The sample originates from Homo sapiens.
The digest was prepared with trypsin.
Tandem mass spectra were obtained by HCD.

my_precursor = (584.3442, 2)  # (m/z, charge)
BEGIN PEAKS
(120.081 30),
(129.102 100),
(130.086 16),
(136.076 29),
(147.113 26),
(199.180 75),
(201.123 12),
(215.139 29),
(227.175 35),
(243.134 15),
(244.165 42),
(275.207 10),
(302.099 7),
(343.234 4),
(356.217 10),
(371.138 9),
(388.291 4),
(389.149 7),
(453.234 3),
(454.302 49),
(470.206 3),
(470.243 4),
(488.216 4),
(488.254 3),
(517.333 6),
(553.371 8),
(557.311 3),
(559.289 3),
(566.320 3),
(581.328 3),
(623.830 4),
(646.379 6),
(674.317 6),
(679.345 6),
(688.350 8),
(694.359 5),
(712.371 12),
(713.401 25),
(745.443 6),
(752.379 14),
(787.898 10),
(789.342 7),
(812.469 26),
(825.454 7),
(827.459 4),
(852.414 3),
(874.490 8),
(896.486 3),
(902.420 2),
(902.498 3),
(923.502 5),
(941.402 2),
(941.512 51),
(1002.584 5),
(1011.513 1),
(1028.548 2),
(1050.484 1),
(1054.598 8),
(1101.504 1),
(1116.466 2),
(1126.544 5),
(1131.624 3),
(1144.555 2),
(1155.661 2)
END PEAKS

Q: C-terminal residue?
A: K, that is, lysine.

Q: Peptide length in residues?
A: Its length is 10 residues.

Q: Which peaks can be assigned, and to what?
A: 147.113 (y1 +K); 244.165 (y2 +P); 454.302 (y4 +PL); 553.371 (y5 +V); 713.401 (y6 +C[Carbamidomethyl]); 812.469 (y7 +V); 941.512 (y8 +E); 1054.598 (y9 +L); 227.175 (b2 +LL); 356.217 (b3 +E); 129.102 (y1-H2O); 130.086 (y1-NH3); 923.502 (y8-H2O); 199.180 (a2); 215.139 (internal-LE-CO); 243.134 (internal-LE); 371.138 (internal-EVC[Carbamidomethyl]-H2O); 389.149 (internal-EVC[Carbamidomethyl]); 470.243 (internal-C[Carbamidomethyl]VPL); 488.216 (internal-EVC[Carbamidomethyl]V)

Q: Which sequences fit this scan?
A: LLEVC[Carbamidomethyl]VPLPK [near certain, 99%]

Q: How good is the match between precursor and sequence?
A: The expected m/z is 584.3439, making the error +0.5 ppm.

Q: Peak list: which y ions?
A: y1, y2, y4, y5, y6, y7, y8 and y9.